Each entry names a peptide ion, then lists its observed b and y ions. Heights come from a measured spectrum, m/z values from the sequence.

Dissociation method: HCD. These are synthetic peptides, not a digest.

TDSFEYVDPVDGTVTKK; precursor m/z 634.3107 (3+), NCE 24
147.113	1	y1
217.082	45	b2
304.114	11	b3
317.200	2	y6++
374.714	1	y7++
376.255	1	y3
451.182	2	b4
472.774	26	y9++
530.288	11	y10++
579.822	13	y11++
580.225	6	b5
633.393	7	y6
661.354	39	y12++
725.875	50	y13++
743.288	4	b6
748.420	11	y7
799.409	30	y14++
842.357	1	b7
842.925	100	y15++
847.488	2	y8
900.439	12	y16++
944.541	16	y9
957.384	4	b8
1059.568	9	y10
1158.636	3	y11
1321.700	1	y12

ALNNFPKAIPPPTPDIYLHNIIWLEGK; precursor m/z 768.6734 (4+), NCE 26
147.113	2	y1
185.128	7	b2
204.134	5	y2
299.171	2	b3
333.177	3	y3
373.216	1	y6++
393.219	5	b7++
413.214	2	b4
428.737	8	b8++
446.261	3	y4
485.279	5	b9++
533.806	10	b10++
555.309	3	y9++
560.283	11	b5
570.979	3	y14+++
582.332	3	b11++
611.851	1	y10++
632.340	4	y5
637.012	2	y16+++
657.336	2	b6
669.363	19	y17+++
681.382	1	b13++
693.382	2	y11++
701.714	100	y18+++
739.409	1	y19+++
745.424	3	y6
749.924	3	y12++
785.430	4	b7
787.422	1	b15++
807.438	1	y13++
838.137	1	y22+++
855.964	11	y14++
856.468	29	b8
906.488	2	y15++
955.015	18	y16++
963.188	4	y25+++
969.552	45	b9
972.551	5	y8
1003.541	26	y17++
1050.568	1	b19++
1052.067	21	y18++
1066.604	1	b10
1222.694	1	y10
1361.758	1	b13

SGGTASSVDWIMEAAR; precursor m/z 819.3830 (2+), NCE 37
145.061	13	b2
175.119	31	y1
202.082	21	b3
246.156	9	y2
303.130	12	b4
317.193	35	y3
374.167	8	b5
446.236	15	y4
461.199	2	b6
577.276	36	y5
690.360	32	y6
876.440	100	y7
991.467	69	y8
1090.535	34	y9
1177.567	46	y10
1264.599	73	y11
1335.636	33	y12

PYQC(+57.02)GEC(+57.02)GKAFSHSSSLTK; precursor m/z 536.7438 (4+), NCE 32
147.113	99	y1
248.160	53	y2
261.123	65	b2
380.203	28	y7++
389.182	44	b3
448.277	20	y4
470.566	20	y13+++
497.254	20	y9++
508.212	11	b13+++
532.588	13	y15+++
535.309	45	y5
549.213	10	b4
566.233	10	b15+++
585.931	43	y16+++
595.244	10	b16+++
596.820	10	y11++
606.234	19	b5
622.341	100	y6
625.330	35	y12++
628.617	21	y17+++
682.972	29	y18+++
705.346	45	y13++
735.277	20	b6
759.400	25	y7
769.867	13	y14++
798.378	50	y15++
805.330	12	b14++
846.432	37	y8
878.393	84	y16++
895.307	10	b7
993.500	24	y9
1064.537	24	y10
1249.654	10	y12

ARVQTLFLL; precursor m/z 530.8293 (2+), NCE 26
132.102	17	y1
245.186	37	y2
335.206	7	b6++
408.740	11	b7++
455.272	4	b4
465.282	3	b8++
556.320	4	b5
669.404	30	b6
816.473	100	b7
929.557	25	b8

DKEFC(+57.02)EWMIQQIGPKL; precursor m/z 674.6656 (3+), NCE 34
132.102	55	y1
187.090	13	b3++
244.129	23	b2
260.197	31	y2
357.250	46	y3
414.271	100	y4
448.782	6	y8++
498.200	9	b7++
520.240	8	b4
527.355	49	y5
655.414	33	y6
680.271	11	b5
783.472	61	y7
809.313	43	b6
896.556	64	y8
995.393	34	b7
1027.597	33	y9
1126.433	30	b8
1239.517	5	b9

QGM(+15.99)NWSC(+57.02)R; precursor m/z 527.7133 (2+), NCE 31
175.119	16	y1
186.087	4	b2
333.123	5	b3
335.150	23	y2
422.182	100	y3
435.173	4	y6++
608.261	44	y4
722.304	48	y5
869.339	9	y6
926.361	10	y7

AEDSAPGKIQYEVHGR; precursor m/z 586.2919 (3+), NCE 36
175.119	7	y1
201.087	43	b2
232.140	15	y2
234.638	1	y4++
316.114	14	b3
369.199	23	y3
403.146	6	b4
468.268	24	y4
474.183	2	b5
501.262	1	y8++
565.309	16	y9++
593.820	15	y10++
597.310	26	y5
642.346	100	y11++
677.865	12	y12++
721.381	6	y13++
760.374	49	y6
778.894	13	y14++
888.432	70	y7
1001.516	61	y8
1129.611	4	y9
1186.633	13	y10
1283.686	14	y11

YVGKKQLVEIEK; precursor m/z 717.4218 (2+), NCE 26
147.113	23	y1
263.139	21	b2
276.155	26	y2
389.239	18	y3
448.255	9	b4
518.282	16	y4
523.306	6	b9++
576.350	8	b5
579.848	9	b10++
586.356	100	y10++
617.350	12	y5
635.890	22	y11++
644.369	28	b11++
730.435	12	y6
858.493	21	y7
916.561	15	b8
986.588	33	y8
1045.604	10	b9
1158.688	22	b10
1171.704	29	y10
1287.731	15	b11

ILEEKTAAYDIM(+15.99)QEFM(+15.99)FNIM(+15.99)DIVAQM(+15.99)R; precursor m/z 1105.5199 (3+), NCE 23
175.119	16	y1
227.175	12	b2
322.154	27	y2
450.213	28	y3
521.250	100	y4
613.356	10	b5
620.318	53	y5
733.403	11	y6
785.440	16	b7
848.429	20	y7
856.477	20	b8
973.450	13	b16++
995.465	36	y8
1019.541	23	b9
1046.984	10	b17++
1104.005	10	b18++
1108.549	16	y9
1160.547	11	b19++
1222.592	26	y10
1247.652	17	b11
1369.660	26	y11
1397.655	9	b23++

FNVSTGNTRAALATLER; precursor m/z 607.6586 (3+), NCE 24
175.119	1	y1
262.119	46	b2
304.162	1	y2
351.711	1	y6++
361.187	9	b3
448.219	1	b4
500.799	1	y9++
518.293	2	y4
551.322	1	y10++
560.281	1	b11++
589.330	4	y5
616.823	1	b12++
636.855	15	y12++
652.341	1	b13++
687.378	30	y13++
702.414	3	y6
730.894	100	y14++
780.429	66	y15++
821.379	1	b8
823.928	1	b16++
837.450	14	y16++
844.489	1	y8

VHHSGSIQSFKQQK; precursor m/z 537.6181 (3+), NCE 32
138.089	3	y2++
147.113	25	y1
237.135	70	b2
374.194	11	b3
403.230	8	y3
605.279	14	b6
678.393	11	y5
687.860	100	y12++
718.363	9	b7
765.425	33	y6
893.484	9	y7

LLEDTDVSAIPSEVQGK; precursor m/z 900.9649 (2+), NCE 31
147.113	2	y1
204.134	5	y2
227.175	17	b2
332.193	12	y3
356.218	5	b3
429.240	2	y8++
431.261	7	y4
471.245	6	b4
560.304	2	y5
572.293	4	b5
647.336	3	y6
687.320	9	b6
744.389	100	y7
786.388	6	b7
857.473	16	y8
873.420	2	b8
928.510	13	y9
944.457	5	b9
1015.542	32	y10
1057.541	3	b10
1114.610	7	y11
1229.637	7	y12
1330.685	4	y13
1445.712	5	y14
1574.754	2	y15